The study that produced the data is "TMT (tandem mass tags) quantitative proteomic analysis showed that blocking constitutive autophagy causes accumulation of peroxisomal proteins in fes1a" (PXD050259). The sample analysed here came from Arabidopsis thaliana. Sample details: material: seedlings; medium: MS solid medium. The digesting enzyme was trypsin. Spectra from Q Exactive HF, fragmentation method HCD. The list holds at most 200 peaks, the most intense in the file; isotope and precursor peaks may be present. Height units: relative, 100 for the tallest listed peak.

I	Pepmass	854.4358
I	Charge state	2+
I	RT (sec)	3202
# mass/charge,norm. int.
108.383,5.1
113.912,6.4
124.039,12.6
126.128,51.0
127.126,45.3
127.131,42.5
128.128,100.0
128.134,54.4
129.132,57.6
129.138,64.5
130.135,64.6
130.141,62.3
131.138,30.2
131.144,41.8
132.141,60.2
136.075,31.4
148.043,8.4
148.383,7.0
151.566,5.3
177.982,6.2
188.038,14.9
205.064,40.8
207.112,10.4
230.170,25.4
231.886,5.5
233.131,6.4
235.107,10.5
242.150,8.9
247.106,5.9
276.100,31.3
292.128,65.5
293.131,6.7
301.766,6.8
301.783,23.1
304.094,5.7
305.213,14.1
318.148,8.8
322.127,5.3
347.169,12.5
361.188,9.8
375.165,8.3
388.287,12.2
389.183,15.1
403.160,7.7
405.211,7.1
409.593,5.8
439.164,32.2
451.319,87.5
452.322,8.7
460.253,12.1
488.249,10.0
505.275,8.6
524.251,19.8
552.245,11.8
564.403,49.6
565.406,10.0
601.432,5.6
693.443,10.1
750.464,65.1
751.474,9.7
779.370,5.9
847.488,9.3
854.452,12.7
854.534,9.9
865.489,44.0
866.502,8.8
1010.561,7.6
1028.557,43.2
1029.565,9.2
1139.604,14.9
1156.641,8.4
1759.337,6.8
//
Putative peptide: YAGM[Oxidation]LQYDGELK[TMTpro]
Confidence: 99%
Mods: oxidation on M4 and a TMTpro tag on K12
Share of listed intensity explained: 82%
Cleavages seen: 10 of 11
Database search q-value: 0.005
Precursor neutral mass: 1706.857 Da
Stretches of unproven order: Y1-A2
Assigned peaks: tag reporter 126.13, tag reporter 127.13, tag reporter 127.13, tag reporter 128.13, tag reporter 128.13, tag reporter 129.13, tag reporter 129.14, tag reporter 130.14, tag reporter 130.14, tag reporter 131.14, tag reporter 131.14, tag reporter 132.14, immonium Y 136.08, int. GM[Oxidation] 205.06, a2 207.11, b2 235.11, int. LQ 242.15, int. AGM[Oxidation] 276.10, b3 292.13, b3+i 293.13, whole tag 305.21, int. GM[Oxidation]L 318.15, b4-CH4SO 375.17, int. M[Oxidation]LQ 389.18, int. LQY 405.21, b4 439.16, y1 451.32, y1+i 452.32, b5-CH4SO 488.25, a5 524.25, b5 552.25, y2 564.40, y2+i 565.41, y3 693.44, y4 750.46, b7-CH4SO 779.37, y5-H2O 847.49, y5 865.49, y6 1028.56, y6+i 1029.57